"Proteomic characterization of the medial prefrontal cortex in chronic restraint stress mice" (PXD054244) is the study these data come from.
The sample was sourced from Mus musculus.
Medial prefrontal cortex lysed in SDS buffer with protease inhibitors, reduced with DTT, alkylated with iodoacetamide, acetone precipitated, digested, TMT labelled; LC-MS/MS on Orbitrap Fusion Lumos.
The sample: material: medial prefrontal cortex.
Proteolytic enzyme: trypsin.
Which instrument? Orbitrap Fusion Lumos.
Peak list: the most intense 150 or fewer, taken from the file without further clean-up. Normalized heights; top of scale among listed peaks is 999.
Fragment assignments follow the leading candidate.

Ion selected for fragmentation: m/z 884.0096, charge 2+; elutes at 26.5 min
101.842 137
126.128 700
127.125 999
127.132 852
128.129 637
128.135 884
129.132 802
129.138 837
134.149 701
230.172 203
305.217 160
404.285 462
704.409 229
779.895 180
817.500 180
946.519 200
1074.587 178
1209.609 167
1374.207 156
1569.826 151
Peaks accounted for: [(404.285, "b_1"), (704.409, "b_3"), (817.500, "b_4"), (946.519, "b_5"), (1074.587, "b_6"), (305.217, "cleaved tag"), (126.128, "reporter ion"), (127.125, "reporter ion"), (127.132, "reporter ion"), (128.129, "reporter ion"), (128.135, "reporter ion"), (129.132, "reporter ion"), (129.138, "reporter ion"), (134.149, "reporter ion")]
Best hit: (tmtpro)-VHYLEQQNK(tmtpro)
Confidence: 0.99
Other possibilities: n/a
Modifications: a TMTpro tag on the N-terminus and a TMTpro tag on K9
Elemental formula: C67[13C]14H129N17[15N]4O22
Explained intensity: 89%
Bond coverage: 5 of 8
Protein match: Neurofilament medium polypeptide (Nefm, P08553)
Species: Mus musculus
Order not fixed by the main ion series: H2-Y3, Q7-K9